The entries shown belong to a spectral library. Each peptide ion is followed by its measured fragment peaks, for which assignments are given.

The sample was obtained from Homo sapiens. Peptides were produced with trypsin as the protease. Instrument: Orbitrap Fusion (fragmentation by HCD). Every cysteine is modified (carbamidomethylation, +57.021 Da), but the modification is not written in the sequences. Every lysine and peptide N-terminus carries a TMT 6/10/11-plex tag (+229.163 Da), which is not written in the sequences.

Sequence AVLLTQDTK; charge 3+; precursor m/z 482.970
x=101.07 y=0.06 = immonium Q | x=110.07 y=0.15
x=120.08 y=0.07 | x=149.54 y=0.07
x=149.54 y=0.07 | x=149.55 y=0.16
x=149.56 y=0.06 | x=149.56 y=0.05
x=173.46 y=0.11 | x=175.12 y=0.10
x=230.11 y=0.07 = int. TQ | x=230.17 y=0.29 = whole tag
x=248.18 y=0.22 | x=301.21 y=0.10 = b1
x=338.18 y=0.17 | x=351.70 y=0.07 = y4-H2O²⁺
x=363.76 y=0.07 | x=372.19 y=0.05
x=376.28 y=0.47 = y1 | x=400.28 y=0.45 = b2
x=477.32 y=0.48 = y2 | x=485.36 y=0.06 = a3
x=504.34 y=0.06 | x=513.36 y=1.00 = b3
x=561.32 y=0.05 | x=563.34 y=0.06
x=574.34 y=0.08 = y3-H2O | x=591.34 y=0.05
x=592.01 y=0.06 | x=592.35 y=0.57 = y3
x=598.45 y=0.05 = a4 | x=626.44 y=0.45 = b4
x=628.39 y=0.16 | x=694.38 y=0.06
x=703.38 y=0.15 = y4-NH3 | x=709.48 y=0.11 = b5-H2O
x=720.41 y=0.13 = y4 | x=727.49 y=0.10 = b5
x=807.45 y=0.05 | x=821.46 y=0.05 = y5
Certainty: firm

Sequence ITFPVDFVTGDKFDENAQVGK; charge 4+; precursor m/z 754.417
x=120.08 y=0.48 = immonium F | x=159.09 y=0.06
x=173.46 y=0.16 | x=230.17 y=0.20 = whole tag
x=248.18 y=0.12 | x=312.16 y=0.21 = int. PVD
x=321.71 y=0.07 | x=343.25 y=0.07 = b1
x=344.71 y=0.08 | x=376.28 y=0.14 = y1
x=384.19 y=0.07 | x=433.30 y=1.00 = y2
x=444.30 y=0.10 = b2 | x=451.76 y=0.12
x=532.37 y=0.53 = y3 | x=591.37 y=0.59 = b3
x=611.34 y=0.07 | x=625.35 y=0.09
x=643.40 y=0.07 = y4-NH3 | x=660.42 y=0.20 = y4
x=721.10 y=0.06 | x=724.42 y=0.08
x=787.49 y=0.15 = b5 | x=797.45 y=0.07 = y10²⁺
x=882.52 y=0.12 | x=883.48 y=0.17 = y12²⁺
x=890.01 y=0.07 = b12²⁺ | x=893.46 y=0.09
x=902.52 y=0.90 = b6 | x=925.49 y=0.14 = y13-NH3²⁺
x=934.00 y=0.34 = y13²⁺ | x=939.06 y=0.06
x=1021.06 y=0.07 = b14²⁺ | x=1049.59 y=0.35 = b7
x=1085.58 y=0.09 = b15²⁺ | x=1142.59 y=0.09 = b16²⁺
x=1148.66 y=0.08 = b8 | x=1178.12 y=0.08 = b17²⁺
x=1207.58 y=0.08 | x=1335.64 y=0.06
Certainty: firm